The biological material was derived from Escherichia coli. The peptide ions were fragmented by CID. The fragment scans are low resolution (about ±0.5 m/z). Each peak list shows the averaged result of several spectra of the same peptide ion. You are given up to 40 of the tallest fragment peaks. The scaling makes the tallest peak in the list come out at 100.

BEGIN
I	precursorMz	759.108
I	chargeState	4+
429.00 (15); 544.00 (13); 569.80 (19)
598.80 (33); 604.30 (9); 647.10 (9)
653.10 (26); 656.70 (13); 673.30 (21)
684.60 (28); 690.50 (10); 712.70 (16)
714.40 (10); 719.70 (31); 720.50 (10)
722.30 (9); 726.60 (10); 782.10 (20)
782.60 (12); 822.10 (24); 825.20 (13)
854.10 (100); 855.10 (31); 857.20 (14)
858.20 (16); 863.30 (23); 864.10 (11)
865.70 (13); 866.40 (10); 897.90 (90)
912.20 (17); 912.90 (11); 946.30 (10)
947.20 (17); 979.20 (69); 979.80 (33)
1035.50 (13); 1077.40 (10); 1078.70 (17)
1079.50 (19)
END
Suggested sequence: EGIM(ox)DEGESLYSPANIM(ox)LM(ox)HHVTAALR, 90%
Theoretical neutral mass: 3032.4042 Da | Matched intensity: 52% | Source protein: Protein translocase subunit SecA (secA, P10408) | Position in protein: 289-315 | Species: Escherichia coli | Order not shown by the fragments: E1-I3, M4-E8, P13-R27
Marked peaks: 854.10 y15^2 | 569.80 y15^3 | 897.90 y16^2 | 598.80 y16^3 | 979.20 y17^2 | 653.10 y17^3 | 1035.50 y18^2 | 1079.50 y19^2 | 719.70 y19^3 | 912.20 y24^3 | 1077.40 b10 | 673.30 b6-H2O | 946.30 b9-H2O